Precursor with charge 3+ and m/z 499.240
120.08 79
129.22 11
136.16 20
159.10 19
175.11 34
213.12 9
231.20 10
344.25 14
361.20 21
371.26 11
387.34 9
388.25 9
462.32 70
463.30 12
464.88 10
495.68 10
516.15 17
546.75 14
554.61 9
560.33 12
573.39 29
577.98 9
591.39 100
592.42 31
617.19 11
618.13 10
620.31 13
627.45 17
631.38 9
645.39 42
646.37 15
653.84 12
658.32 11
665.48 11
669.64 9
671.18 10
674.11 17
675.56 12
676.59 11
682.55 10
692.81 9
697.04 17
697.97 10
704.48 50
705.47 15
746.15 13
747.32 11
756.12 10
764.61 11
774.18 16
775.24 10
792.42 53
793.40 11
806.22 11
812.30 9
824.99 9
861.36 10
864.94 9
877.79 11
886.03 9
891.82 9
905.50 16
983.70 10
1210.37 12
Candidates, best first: {"KEEEEFLETWR": "99%"}
Modifications: none; Share of listed intensity explained: 56%; Bond coverage: 8 of 10; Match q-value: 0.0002; Protein: Chaperone protein HtpG (htpG, P57555); Position in protein: 184-194; Observed mass: 1494.698 Da; Residues the ladder does not order: K1-E3
Annotation:
y4	591.39
imm(F)	120.08
y3	462.32
b6	792.42
y5	704.48
b5	645.39
y1	175.11
y4+i	592.42
y4-H2O	573.39
y2	361.20
imm(W)	159.10
b4	516.15
b7	905.50
b5+i	646.37
y5+i	705.47
y10-H2O^2	675.56
y3+i	463.30
b6+i	793.40
b3	387.34

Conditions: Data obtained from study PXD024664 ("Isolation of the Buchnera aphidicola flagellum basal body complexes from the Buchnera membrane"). This one is from Buchnera aphidicola str. APS (Acyrthosiphon pisum). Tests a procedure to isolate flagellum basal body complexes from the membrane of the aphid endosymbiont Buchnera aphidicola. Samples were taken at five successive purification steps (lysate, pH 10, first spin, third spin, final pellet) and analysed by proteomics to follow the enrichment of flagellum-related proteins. Experimental condition: strain: APS (symbiont of Acyrthosiphon pisum); material: Buchnera cells isolated from pea aphids; host: Acyrthosiphon pisum line LSR1, 4th instar. Enzymatic digestion was performed using trypsin. Spectrometer: Orbitrap Fusion. Low-resolution MS/MS; allow 0.5 m/z on fragment masses.